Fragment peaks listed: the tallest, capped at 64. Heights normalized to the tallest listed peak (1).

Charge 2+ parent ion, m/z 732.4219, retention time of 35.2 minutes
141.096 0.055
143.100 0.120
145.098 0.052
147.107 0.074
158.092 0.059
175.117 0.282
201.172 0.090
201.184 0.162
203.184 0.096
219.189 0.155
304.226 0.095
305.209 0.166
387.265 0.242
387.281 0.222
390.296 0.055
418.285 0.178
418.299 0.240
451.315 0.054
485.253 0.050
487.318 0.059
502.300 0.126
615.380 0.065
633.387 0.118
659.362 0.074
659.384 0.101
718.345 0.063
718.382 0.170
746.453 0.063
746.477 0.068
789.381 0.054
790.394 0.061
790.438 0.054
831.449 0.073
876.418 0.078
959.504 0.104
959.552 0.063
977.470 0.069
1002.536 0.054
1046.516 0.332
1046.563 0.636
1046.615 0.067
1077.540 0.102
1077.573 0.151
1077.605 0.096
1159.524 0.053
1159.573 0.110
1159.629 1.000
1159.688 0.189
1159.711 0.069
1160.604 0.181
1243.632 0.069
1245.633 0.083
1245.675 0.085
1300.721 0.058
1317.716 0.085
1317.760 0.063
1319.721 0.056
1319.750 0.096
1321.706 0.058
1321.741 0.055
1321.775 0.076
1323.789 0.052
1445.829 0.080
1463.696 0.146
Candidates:
#1 [+304.2054]-LSQISEDVIR	0.99
Modified residues: an iTRAQ 8-plex tag on the N-terminus; Formula: C56[13C]7H110N17[15N]O21; Calculated mass: 1462.8298 Da; Error: -0.4 ppm; Backbone bonds with an ion: 7 of 9; Protein: SLIT-ROBO Rho GTPase activating protein 3 (SRGAP3, A0ABI7VYZ8); Location: 128-137; Neutral mass: 1462.829 Da
Marked peaks:
158.092,y1-NH3
175.117,y1
387.265,y3
390.296,a1
418.299,b1
487.318,b2-H2O
502.300,y4
615.380,b3-H2O
633.387,b3
718.382,y6
746.477,b4
831.449,y7
959.504,y8
1046.563,y9
1077.573,b7
1159.629,b8-NH3

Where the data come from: The biological source of the sample is Felis catus. The sample: time: 7 days post-infection. The protein sample was treated with trypsin for digestion. Measurements were performed with TripleTOF 5600 as the instrument.